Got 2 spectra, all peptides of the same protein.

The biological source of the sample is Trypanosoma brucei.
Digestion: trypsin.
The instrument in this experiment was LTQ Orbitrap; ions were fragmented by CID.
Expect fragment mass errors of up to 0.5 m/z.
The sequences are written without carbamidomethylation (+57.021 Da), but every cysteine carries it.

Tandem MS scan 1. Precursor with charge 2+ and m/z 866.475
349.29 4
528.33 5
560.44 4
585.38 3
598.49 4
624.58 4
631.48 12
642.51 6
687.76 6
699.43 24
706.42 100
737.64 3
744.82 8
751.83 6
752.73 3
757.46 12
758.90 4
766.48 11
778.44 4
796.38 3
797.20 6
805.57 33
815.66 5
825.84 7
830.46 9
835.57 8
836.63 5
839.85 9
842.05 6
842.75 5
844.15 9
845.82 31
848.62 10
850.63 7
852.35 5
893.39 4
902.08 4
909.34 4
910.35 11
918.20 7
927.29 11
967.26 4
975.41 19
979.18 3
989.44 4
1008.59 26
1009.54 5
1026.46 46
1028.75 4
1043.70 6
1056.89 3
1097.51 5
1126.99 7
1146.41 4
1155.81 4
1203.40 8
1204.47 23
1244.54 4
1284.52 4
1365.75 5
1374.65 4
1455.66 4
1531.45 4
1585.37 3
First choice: TVLDVNDGLVPLFAMK 0.99
Marked peaks:
528.33,b5
706.42,y6
757.46,b7 or y14-H2O²⁺
766.48,y14²⁺
796.38,b8-H2O
797.20,b8-NH3
805.57,y7
909.34,b9-H2O
910.35,b9-NH3
927.29,b9
975.41,y9
1008.59,b10-H2O
1026.46,b10
1204.47,y11
1365.75,b13-H2O

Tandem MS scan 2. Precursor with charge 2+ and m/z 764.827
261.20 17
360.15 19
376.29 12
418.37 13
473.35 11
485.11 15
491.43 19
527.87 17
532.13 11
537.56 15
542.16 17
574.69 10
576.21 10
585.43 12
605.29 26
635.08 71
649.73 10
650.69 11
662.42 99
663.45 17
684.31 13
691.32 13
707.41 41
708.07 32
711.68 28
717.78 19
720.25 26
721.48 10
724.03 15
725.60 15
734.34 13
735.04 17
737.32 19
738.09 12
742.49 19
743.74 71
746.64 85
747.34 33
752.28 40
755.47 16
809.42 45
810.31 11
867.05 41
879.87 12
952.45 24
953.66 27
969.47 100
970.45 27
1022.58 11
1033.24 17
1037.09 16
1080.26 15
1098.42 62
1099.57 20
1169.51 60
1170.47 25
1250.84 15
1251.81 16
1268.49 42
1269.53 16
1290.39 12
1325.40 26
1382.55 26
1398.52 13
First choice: MEVAECFGNDTAGK 0.99
Marked peaks:
261.20,b2
360.15,b3
376.29,y4
485.11,y9²⁺
542.16,b5-H2O
585.43,y11²⁺
605.29,y6
635.08,y12²⁺
662.42,y7
663.45,y7 M+1
720.25,b6
809.42,y8
810.31,y8 M+1
969.47,y9
970.45,y9 M+1
1098.42,y10
1099.57,y10 M+1
1169.51,y11
1170.47,y11 M+1
1268.49,y12
1269.53,y12 M+1
1325.40,b12
1382.55,b13

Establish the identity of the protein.
Eukaryotic translation initiation factor 3 subunit L (Tb10.70.2570, Q38BD7).

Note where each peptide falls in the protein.
MEVAECFGNDTAGK (66-79), TVLDVNDGLVPLFAMK (392-407).

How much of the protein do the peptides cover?
Of the 488 residues in the protein, the peptides cover 30, or 6%.